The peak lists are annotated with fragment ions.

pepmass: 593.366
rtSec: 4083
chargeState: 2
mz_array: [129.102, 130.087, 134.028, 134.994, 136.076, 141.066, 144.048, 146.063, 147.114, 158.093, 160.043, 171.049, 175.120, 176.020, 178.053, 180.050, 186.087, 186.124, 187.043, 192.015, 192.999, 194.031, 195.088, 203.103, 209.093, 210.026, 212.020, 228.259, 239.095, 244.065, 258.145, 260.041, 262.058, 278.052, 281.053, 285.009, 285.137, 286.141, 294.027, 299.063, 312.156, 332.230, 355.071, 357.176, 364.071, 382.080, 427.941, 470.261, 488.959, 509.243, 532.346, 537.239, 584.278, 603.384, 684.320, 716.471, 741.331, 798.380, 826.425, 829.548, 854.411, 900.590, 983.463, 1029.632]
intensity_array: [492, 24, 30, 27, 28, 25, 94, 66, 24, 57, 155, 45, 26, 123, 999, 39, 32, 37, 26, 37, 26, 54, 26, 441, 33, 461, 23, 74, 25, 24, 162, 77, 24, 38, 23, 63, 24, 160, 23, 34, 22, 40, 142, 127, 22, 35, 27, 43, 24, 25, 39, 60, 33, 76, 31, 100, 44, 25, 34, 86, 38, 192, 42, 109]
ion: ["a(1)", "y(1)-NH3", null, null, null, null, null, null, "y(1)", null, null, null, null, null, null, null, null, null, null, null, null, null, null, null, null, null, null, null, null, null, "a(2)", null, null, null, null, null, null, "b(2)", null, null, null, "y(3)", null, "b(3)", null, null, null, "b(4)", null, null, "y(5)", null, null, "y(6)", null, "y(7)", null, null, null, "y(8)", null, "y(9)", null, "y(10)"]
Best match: (cam)-VEALIASIGKK
Reliability: 85%
Not ruled out: n/a
PTMs: carbamidomethylation on the N-terminus; Stretches of unproven order: S7-I8, G9-K10

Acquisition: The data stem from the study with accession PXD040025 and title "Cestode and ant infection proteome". The sample analysed here came from Temnothorax nylanderi. The study asks how the cestode Anomotaenia brevis changes its ant intermediate host Temnothorax nylanderi, which lives longer and changes behaviour and colour when infected. Haemolymph proteomes of infected ants and uninfected ants were compared to find parasite-secreted proteins and shifts in host proteins. Protein cleavage by trypsin. The instrument in this experiment was Q Exactive HF; ions were fragmented by HCD.